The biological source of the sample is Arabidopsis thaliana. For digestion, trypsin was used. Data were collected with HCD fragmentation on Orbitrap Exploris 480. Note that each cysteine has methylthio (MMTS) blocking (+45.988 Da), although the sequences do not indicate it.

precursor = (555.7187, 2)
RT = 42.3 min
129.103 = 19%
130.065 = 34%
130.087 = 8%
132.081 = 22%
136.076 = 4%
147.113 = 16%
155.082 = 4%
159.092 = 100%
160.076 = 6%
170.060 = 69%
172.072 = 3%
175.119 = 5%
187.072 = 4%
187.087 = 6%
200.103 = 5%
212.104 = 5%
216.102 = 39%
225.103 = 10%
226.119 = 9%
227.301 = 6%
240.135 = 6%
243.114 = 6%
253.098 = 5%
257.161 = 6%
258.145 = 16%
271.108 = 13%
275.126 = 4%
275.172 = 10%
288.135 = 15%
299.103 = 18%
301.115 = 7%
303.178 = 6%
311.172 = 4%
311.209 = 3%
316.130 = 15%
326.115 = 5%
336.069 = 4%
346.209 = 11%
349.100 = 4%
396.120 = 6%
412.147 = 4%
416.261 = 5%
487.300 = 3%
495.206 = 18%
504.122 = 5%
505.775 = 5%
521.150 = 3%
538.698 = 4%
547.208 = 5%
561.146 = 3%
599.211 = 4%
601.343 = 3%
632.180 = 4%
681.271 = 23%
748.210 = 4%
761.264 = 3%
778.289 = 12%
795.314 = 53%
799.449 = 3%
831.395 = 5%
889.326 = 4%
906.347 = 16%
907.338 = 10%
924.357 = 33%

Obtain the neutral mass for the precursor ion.
1109.423 Da [(m/z − 1.00728) × 2].

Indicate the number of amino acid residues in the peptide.
9 amino acid residues.

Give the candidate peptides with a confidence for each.
1. WENGECAQK | 99%

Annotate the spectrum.
129.103 = y1-H2O | 130.087 = y1-NH3 | 147.113 = y1 | 159.092 = imm(W) | 172.072 = internal NG | 187.072 = internal GE | 200.103 = internal AQ | 257.161 = y2-H2O | 258.145 = y2-NH3 | 275.172 = y2 | 288.135 = a2 | 301.115 = internal ENG | 316.130 = b2 | 336.069 = internal GEC | 346.209 = y3 | 349.100 = internal CAQ | 495.206 = y4 | 547.208 = p-NH3++ | 599.211 = b5-NH3 | 681.271 = y6 | 748.210 = b6-NH3 | 778.289 = y7-NH3 | 795.314 = y7 | 906.347 = y8-H2O | 907.338 = y8-NH3 | 924.357 = y8

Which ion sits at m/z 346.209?
The ion at m/z 346.209 is y3, corresponding to the last 3 residues (AQK), charge 1+.

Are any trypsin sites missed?
Zero.